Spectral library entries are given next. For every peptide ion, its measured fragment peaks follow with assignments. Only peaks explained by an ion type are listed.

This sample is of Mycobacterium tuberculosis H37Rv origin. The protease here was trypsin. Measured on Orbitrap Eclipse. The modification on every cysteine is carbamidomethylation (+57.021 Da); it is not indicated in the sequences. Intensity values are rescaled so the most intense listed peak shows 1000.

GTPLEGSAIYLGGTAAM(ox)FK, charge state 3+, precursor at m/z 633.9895
(1074.533,120) "y10"|(1010.528,95) "y10-CH4SO"|(971.491,149) "b10-H2O"|(911.469,205) "y9"|(826.429,138) "b9"
(808.430,200) "b9-H2O"|(798.384,1000) "y8"|(780.371,255) "y8-H2O"|(741.363,321) "y7"|(734.384,473) "y8-CH4SO"
(695.338,117) "b8-H2O"|(677.364,151) "y7-CH4SO"|(583.292,168) "y5"|(555.281,214) "b6"|(537.267,111) "b6-H2O"
(519.292,88) "y5-CH4SO"|(512.250,134) "y4"|(441.217,103) "y3"|(397.208,77) "PLEG internal"|(340.188,125) "PLE internal"
(211.144,83) "PL internal"|(183.149,126) "PL-CO internal"|(159.077,79) "b2"|(147.113,109) "y1"|(136.076,755) "imm. Y"
(129.102,93) "y1-H2O"|(120.081,216) "imm. F"
How sure: 99%

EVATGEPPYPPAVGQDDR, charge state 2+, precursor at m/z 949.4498
(1311.630,671) "y12"|(1214.584,198) "y11"|(1117.543,55) "y10"|(954.466,640) "y9"|(944.447,66) "b9"
(858.419,68) "y8+i"|(857.409,63) "y8"|(689.327,56) "y6"|(656.322,1000) "y12^2"|(590.256,103) "y5"
(559.276,64) "y10^2"|(477.736,208) "y9^2"|(358.177,177) "PPY internal"|(290.147,151) "y2"|(282.145,76) "b3-H2O"
(261.123,43) "PY internal"|(201.124,64) "a2"|(175.119,78) "y1"|(136.076,85) "imm. Y"
How sure: 99%